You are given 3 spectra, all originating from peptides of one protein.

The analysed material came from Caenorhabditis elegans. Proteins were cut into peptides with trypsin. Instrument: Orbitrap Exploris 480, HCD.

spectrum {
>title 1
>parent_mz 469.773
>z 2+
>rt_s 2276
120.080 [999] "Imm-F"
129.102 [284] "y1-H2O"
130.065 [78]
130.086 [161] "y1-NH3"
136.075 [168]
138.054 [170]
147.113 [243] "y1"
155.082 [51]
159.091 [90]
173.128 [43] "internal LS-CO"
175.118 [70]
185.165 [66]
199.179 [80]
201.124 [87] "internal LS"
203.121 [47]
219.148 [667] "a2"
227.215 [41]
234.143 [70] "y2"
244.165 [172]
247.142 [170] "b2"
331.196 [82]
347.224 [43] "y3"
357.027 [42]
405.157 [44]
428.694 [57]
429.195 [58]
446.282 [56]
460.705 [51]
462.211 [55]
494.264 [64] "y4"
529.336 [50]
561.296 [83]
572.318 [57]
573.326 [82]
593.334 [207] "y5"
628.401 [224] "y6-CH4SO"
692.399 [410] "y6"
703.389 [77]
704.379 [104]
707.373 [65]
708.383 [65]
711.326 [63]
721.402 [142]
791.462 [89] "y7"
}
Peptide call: FVVVM(ox)LSK
Confidence: confident, 99%
Lower-ranked matches: none close

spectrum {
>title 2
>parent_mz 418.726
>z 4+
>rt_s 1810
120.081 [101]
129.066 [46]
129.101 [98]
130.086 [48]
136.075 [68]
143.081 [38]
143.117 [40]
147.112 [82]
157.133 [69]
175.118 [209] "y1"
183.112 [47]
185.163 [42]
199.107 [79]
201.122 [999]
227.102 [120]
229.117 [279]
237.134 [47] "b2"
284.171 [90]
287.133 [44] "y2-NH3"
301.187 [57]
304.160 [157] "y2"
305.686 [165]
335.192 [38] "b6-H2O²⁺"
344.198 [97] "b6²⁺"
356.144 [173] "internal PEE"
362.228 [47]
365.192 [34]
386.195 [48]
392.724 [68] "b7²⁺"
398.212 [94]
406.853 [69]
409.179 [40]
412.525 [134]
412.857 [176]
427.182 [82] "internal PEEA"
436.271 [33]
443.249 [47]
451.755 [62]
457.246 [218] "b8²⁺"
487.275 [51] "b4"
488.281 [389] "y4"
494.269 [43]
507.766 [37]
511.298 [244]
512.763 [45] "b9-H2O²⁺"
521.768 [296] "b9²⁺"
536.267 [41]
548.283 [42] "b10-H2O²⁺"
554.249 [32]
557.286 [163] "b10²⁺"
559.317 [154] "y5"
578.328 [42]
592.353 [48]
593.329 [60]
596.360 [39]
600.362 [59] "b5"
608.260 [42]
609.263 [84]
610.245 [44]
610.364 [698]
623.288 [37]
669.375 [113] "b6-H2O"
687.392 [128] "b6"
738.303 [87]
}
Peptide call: HVIHLSPEEAAAIER
Confidence: confident, 99%
Lower-ranked matches: none close

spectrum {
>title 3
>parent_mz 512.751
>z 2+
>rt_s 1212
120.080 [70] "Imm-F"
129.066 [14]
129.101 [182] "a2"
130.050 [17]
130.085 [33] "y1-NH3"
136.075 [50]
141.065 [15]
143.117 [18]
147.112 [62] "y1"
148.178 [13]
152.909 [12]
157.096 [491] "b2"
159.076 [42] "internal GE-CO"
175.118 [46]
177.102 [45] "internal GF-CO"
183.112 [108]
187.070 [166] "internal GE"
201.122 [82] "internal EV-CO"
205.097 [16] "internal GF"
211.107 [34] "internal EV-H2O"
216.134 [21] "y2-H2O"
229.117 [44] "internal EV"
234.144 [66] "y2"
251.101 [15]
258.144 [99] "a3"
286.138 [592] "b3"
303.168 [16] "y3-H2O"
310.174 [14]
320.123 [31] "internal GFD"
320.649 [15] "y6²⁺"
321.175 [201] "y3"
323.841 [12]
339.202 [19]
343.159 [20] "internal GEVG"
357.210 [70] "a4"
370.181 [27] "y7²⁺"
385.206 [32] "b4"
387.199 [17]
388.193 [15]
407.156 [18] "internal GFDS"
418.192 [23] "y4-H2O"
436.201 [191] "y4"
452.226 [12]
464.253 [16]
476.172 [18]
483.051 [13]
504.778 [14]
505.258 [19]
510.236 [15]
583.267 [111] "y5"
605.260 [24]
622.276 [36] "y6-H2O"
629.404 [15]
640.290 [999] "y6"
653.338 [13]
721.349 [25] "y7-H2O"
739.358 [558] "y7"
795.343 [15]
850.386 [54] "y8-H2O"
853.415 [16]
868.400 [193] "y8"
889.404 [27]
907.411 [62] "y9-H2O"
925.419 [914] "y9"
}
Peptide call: VGEVGFDSSK
Confidence: confident, 99%
Lower-ranked matches: none close

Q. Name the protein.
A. UV excision repair protein RAD23 (rad-23, Q23451).

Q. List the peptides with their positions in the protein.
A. VGEVGFDSSK (60-69), FVVVMLSK (70-77), HVIHLSPEEAAAIER (271-285).

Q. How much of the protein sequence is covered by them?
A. A total of 33 of 323 residues (10%).